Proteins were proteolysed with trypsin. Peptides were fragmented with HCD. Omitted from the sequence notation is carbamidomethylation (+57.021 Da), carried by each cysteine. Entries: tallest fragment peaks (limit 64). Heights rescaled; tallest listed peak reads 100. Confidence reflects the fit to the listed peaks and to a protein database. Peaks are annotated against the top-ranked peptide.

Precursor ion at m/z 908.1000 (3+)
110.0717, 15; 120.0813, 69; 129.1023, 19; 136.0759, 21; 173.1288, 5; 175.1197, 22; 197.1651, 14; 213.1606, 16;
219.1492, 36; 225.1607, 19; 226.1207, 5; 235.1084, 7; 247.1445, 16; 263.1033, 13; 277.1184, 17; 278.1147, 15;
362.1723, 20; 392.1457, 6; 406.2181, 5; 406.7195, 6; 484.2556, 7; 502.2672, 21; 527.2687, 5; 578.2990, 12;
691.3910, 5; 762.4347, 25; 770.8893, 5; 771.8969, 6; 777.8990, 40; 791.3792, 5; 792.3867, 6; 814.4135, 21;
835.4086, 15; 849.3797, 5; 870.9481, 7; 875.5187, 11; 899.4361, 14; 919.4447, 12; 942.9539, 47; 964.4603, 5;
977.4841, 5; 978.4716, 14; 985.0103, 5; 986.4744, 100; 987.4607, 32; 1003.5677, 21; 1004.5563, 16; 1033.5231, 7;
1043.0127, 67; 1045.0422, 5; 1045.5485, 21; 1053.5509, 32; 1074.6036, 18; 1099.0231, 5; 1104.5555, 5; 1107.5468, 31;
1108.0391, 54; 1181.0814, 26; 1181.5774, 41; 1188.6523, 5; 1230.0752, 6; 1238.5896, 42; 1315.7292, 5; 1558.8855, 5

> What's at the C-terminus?
R, arginine.

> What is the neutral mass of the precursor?
That works out to 2721.278 Da: (m/z − 1.00728) × 3.

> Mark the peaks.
{"immonium F": 120.08, "immonium Y": 136.08, "y1": 175.12, "a2": 219.15, "int FD-CO": 235.11, "b2": 247.14, "int FD": 263.10, "int FE": 277.12, "int YN": 278.11, "b3": 362.17, "int DFE": 392.15, "y12++": 777.90, "y13++": 835.41, "y14++": 899.44, "y15++": 942.95, "y7-H2O": 977.48, "y7-NH3": 978.47, "y16++": 986.47, "y17++": 1043.01, "y18-NH3++": 1099.02, "y18++": 1107.55, "y18++ iso1": 1108.04, "y19++": 1181.08, "b20++": 1181.58, "y20-NH3++": 1230.08, "y20++": 1238.59}

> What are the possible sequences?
{"VFDFELSSQDMTTLLSYNRNWR": "90%"}

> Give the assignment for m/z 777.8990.
That peak, m/z 777.8990, is y12++: the last 12 residues (MTTLLSYNRNWR), charge 2+.